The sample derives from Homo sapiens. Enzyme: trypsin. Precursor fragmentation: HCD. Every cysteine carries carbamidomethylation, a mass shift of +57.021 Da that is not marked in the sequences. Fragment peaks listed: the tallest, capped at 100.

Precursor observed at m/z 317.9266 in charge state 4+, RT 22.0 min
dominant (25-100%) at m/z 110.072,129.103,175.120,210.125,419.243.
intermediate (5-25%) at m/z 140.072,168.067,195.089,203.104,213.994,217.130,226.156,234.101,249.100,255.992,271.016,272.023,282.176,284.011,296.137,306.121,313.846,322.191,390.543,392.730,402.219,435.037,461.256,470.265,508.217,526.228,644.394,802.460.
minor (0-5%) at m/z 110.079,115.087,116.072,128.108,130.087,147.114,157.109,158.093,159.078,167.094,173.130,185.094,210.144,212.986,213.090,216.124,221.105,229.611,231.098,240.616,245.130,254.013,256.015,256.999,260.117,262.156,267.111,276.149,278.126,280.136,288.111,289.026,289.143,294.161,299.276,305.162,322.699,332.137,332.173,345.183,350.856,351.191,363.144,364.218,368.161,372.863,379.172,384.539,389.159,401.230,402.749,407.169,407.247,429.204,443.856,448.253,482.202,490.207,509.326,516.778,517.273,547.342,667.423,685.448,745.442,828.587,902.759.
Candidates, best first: {"VTEHGTPKPFR": "99%"}
Mods: none | Calculated mass: 1267.6673 Da | Share of listed intensity explained: 60% | Taxon: Homo sapiens
Fragment assignments:
imm H	110.07
y1-H2O	157.11
y1-NH3	158.09
GT internal	159.08
HG-CO internal	167.09
a2	173.13
y1	175.12
HG internal	195.09
TE-CO internal	203.10
y3++	210.13
TE-H2O internal	213.09
PK internal	226.16
TE internal	231.10
PF internal	245.13
EH-H2O internal	249.10
EH internal	267.11
HGT-H2O internal	278.13
HGT internal	296.14
y2-NH3	305.16
y8+++	313.85
y2	322.19
y5++	322.70
y6-H2O++	364.22
TEH internal	368.16
y10+++	390.54
y7-H2O++	392.73
y3-H2O	401.23
y3-NH3	402.22
y3	419.24
y8-H2O++	461.26
y8++	470.27
y4	547.34
y5	644.39
y6	745.44
y7	802.46